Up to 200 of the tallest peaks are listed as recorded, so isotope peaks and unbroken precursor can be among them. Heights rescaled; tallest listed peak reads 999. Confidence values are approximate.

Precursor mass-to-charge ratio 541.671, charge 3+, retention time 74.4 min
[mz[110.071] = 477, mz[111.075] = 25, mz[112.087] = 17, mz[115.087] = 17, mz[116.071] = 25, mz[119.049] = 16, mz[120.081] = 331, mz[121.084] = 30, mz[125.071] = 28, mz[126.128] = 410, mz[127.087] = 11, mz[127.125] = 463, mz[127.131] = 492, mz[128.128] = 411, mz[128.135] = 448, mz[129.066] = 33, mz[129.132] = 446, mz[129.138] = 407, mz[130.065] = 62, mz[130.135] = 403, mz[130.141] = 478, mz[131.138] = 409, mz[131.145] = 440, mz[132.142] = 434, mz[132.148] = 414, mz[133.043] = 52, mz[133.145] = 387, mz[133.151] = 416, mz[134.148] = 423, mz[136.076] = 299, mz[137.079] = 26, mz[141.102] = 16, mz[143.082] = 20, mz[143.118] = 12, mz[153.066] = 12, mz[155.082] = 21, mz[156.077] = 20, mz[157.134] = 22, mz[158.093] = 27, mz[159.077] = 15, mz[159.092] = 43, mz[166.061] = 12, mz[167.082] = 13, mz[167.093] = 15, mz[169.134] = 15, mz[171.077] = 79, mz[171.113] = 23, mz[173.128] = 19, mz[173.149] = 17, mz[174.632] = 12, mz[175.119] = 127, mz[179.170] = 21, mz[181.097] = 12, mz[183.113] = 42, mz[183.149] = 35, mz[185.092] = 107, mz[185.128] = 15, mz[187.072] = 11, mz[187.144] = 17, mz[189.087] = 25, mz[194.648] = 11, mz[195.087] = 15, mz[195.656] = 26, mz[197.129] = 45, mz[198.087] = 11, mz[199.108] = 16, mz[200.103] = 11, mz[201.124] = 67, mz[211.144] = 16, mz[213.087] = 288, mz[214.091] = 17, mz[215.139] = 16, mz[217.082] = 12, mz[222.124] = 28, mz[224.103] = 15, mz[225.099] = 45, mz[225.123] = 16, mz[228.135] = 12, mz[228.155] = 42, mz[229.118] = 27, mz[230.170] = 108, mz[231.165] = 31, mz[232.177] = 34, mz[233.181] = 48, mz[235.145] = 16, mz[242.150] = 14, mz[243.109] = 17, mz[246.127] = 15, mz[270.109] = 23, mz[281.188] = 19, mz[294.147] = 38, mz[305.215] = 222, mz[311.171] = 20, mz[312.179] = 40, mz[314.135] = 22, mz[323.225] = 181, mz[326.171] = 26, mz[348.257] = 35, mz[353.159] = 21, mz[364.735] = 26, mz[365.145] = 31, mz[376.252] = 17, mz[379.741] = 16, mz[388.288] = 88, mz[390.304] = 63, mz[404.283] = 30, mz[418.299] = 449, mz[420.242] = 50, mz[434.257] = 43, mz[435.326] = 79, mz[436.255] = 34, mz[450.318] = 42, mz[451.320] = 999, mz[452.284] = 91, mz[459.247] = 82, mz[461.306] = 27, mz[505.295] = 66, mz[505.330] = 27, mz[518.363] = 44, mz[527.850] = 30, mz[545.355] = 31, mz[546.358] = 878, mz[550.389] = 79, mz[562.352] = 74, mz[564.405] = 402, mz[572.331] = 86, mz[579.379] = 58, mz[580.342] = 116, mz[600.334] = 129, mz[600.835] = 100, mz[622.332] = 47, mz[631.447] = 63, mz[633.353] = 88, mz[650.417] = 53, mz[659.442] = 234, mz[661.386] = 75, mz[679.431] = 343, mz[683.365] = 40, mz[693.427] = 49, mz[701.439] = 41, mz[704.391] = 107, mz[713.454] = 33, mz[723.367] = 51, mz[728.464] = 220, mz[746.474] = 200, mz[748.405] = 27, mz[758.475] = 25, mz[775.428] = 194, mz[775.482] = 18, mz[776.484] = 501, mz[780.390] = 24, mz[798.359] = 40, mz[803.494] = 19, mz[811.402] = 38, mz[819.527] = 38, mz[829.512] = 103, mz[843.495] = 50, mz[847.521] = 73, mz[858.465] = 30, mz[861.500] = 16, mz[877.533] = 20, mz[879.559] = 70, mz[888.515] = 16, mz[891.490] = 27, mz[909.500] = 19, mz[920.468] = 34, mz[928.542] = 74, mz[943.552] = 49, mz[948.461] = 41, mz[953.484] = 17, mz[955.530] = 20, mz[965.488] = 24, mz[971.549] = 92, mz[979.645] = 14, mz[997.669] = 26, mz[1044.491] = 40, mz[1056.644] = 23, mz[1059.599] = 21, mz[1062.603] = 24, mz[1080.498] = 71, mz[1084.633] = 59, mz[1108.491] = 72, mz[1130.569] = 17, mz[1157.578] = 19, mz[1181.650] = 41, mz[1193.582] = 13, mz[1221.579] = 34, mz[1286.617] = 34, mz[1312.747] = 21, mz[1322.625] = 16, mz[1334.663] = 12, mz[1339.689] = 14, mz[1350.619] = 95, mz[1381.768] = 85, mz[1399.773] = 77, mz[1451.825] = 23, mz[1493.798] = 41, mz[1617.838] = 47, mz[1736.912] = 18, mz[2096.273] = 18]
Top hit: (tmtpro)-LQISTPDIK(tmtpro), high
PTMs: a TMTpro tag on the N-terminus and a TMTpro tag on K9 | Calculated mass: 1621.9900 Da | Backbone bonds with an ion: 8 of 8 | Protein: Interferon regulatory factor 6 (Predicted) (Irf6, A6JH20) | Neutral mass: 1621.991 Da
Assignments: 126.128 reporter; 127.125 reporter; 127.131 reporter; 128.128 reporter; 128.135 reporter; 129.132 reporter; 129.138 reporter; 130.135 reporter; 130.141 reporter; 131.138 reporter; 131.145 reporter; 132.142 reporter; 132.148 reporter; 133.145 reporter; 133.151 reporter; 134.148 reporter; 171.077 int(ST-H2O); 171.113 int(TP-CO); 173.128 int(IS-CO); 181.097 int(TP-H2O); 183.113 int(IS-H2O); 185.092 int(PD-CO); 189.087 int(ST); 199.108 int(TP); 201.124 int(IS); 213.087 int(PD); 214.091 int(PD) isotope; 229.118 int(DI); 242.150 int(QI); 305.215 cleaved tag; 314.135 int(TPD); 326.171 int(PDI); 379.741 y4-H2O^2; 390.304 a1; 418.299 b1; 451.320 y1; 518.363 a2; 546.358 b2; 564.405 y2; 631.447 a3; 659.442 b3; 679.431 y3; 728.464 b4-H2O; 746.474 b4; 758.475 y4-H2O; 776.484 y4; 819.527 a5; 829.512 b5-H2O; 847.521 b5; 877.533 y5; 1059.599 b7

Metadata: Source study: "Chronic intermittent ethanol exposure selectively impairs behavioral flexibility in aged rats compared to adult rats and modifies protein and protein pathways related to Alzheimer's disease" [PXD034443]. This sample is of Rattus norvegicus origin. Sample conditions: material: hippocampus; time: young adult (8 weeks old at start); tmt mix: ethanol gavage and water gavage rats; fraction: 10. Enzyme used for proteolysis: trypsin. MS/MS acquired on Q Exactive HF.